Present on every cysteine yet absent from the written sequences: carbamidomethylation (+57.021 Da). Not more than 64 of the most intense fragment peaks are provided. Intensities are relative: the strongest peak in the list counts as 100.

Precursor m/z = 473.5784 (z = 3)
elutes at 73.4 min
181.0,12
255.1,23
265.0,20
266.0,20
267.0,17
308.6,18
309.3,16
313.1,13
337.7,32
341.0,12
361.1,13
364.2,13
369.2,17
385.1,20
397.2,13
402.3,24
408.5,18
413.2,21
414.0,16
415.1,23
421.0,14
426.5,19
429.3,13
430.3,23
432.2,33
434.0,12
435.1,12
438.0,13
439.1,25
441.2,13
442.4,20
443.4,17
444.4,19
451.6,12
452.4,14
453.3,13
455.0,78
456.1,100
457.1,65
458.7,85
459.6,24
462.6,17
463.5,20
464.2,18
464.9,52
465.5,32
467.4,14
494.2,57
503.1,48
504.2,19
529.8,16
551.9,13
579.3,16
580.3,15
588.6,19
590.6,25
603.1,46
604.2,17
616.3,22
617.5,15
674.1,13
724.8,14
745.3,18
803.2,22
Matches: {"DQMDIAELAATLK": "99%"}
Elemental formula: C60H103N15O22S
Monoisotopic mass: 1417.7123 Da
Precursor mass error: +0.8 ppm
Explained intensity: 33%
Bonds covered: 7 of 12
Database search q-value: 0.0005
Neutral mass: 1417.713 Da
Residues whose order the peaks leave open: D1-D4, T11-K13
Assigned peaks: 308.6 (y6(2+)), 337.7 (b6(2+)), 361.1 (y3), 402.3 (b7(2+)), 415.1 (y4-NH3), 432.2 (y4), 458.7 (b8(2+)), 465.5 (y9(2+)), 494.2 (b9(2+)), 503.1 (y5), 504.2 (y5 M+1), 529.8 (b10(2+)), 603.1 (b5), 604.2 (b5 M+1), 616.3 (y6), 803.2 (b7)

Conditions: Digestion enzyme: trypsin. How were the ions fragmented? By CID. Fragment tolerance: 0.5 m/z.